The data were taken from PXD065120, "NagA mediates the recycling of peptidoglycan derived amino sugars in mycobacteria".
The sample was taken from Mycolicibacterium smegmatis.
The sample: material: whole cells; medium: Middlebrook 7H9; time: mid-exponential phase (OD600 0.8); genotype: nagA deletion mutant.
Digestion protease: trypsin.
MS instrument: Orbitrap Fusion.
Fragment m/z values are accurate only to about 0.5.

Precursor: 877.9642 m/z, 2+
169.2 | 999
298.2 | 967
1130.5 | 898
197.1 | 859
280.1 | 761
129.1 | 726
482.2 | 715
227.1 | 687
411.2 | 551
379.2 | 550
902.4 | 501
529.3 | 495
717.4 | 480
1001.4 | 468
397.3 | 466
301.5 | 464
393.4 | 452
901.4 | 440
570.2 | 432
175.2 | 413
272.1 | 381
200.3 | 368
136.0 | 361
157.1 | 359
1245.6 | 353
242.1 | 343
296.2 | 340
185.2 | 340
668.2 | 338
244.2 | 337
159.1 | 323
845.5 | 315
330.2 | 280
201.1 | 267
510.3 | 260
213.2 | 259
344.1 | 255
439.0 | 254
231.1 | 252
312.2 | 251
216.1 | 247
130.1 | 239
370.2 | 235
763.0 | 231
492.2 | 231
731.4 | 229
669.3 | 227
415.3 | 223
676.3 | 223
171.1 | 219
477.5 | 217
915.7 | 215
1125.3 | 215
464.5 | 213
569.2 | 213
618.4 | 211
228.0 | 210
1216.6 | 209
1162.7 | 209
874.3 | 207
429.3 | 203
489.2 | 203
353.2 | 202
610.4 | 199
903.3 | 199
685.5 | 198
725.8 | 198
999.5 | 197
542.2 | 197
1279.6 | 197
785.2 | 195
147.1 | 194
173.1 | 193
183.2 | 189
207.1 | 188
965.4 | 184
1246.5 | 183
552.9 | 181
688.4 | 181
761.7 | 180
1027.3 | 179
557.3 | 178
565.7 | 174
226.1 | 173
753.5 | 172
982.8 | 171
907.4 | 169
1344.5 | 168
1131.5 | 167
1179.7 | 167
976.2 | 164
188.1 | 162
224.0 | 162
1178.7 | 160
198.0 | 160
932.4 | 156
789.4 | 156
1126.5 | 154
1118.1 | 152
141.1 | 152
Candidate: VPVTLPEDDLFKGVEP
Confidence in the match: confident
Modified residues: none
Bond coverage: 8 of 15
Protein: Mycothiol S-conjugate amidase (mca, A0R2W9)
Residues the ladder does not order: V1-P2, P6-D9, K12-G13, V14-P16
Peak labels:
* 169.2 = a2
* 197.1 = b2
* 379.2 = b4-18
* 529.3 = y5
* 397.3 = b4
* 1245.6 = y11
* 296.2 = b3
* 510.3 = b5
* 344.1 = y3
* 492.2 = b5-18
* 676.3 = y6
* 1246.5 = y11 iso1
* 789.4 = y7